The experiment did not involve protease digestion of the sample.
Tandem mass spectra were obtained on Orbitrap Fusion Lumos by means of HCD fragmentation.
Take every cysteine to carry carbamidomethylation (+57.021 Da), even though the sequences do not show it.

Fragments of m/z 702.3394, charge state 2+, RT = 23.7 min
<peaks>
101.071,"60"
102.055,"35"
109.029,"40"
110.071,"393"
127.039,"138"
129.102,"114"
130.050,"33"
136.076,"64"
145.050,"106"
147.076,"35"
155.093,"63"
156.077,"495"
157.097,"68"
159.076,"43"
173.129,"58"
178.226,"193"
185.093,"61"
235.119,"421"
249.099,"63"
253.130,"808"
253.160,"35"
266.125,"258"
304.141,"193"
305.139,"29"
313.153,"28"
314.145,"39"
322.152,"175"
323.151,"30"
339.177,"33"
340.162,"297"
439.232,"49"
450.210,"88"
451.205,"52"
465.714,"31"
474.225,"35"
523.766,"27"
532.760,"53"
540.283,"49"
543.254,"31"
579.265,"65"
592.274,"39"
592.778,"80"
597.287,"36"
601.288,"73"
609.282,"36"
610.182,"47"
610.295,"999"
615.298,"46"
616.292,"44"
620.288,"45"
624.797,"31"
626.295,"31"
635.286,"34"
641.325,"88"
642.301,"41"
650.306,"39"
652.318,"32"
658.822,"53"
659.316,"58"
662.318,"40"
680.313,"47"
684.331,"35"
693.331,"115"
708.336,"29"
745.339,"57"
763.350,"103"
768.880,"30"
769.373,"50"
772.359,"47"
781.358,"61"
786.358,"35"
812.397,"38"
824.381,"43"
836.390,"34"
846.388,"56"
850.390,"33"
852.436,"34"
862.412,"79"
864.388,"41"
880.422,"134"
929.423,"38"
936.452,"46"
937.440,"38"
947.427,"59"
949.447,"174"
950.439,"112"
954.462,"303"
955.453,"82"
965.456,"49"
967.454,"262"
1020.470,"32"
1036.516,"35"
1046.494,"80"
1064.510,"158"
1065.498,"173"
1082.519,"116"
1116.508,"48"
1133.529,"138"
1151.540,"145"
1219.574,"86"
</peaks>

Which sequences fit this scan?
SPHQGQQTTVSPH (near certain)

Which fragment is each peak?
610.295	y11^2
253.130	y2
156.077	y1
235.119	y2-H2O
110.071	imm. H
954.462	y9
340.162	y3
266.125	int. HQ
304.141	b3-H2O
322.152	b3
1065.498	y10-NH3
1064.510	b10
1151.540	b11
1133.529	b11-H2O
880.422	y8-NH3
1082.519	y10
693.331	parent-H2O^2
763.350	b7
641.325	y6
450.210	b4
1219.574	y11
1046.494	b10-H2O
601.288	y11-H2O^2
157.097	a2
185.093	b2
101.071	imm. Q
947.427	b9-H2O
745.339	b7-H2O
846.388	b8-H2O
532.760	b10^2
658.822	y12^2
451.205	int. HQGQ
769.373	y7
965.456	b9
439.232	y4
540.283	y5
936.452	y9-H2O
616.292	b12-NH3^2
864.388	b8
314.145	int. QGQ
650.306	y12-NH3^2
937.440	y9-NH3
1036.516	a10
474.225	b9-H2O^2
635.286	b6
624.797	b12^2

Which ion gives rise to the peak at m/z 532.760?
m/z 532.760 is assigned as b10^2, that is, the first 10 residues (SPHQGQQTTV), charge 2+.

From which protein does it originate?
D hordein (A0A8I6WKF6, Hordeum vulgare), residues 540 to 552 (shared; other genes: 2).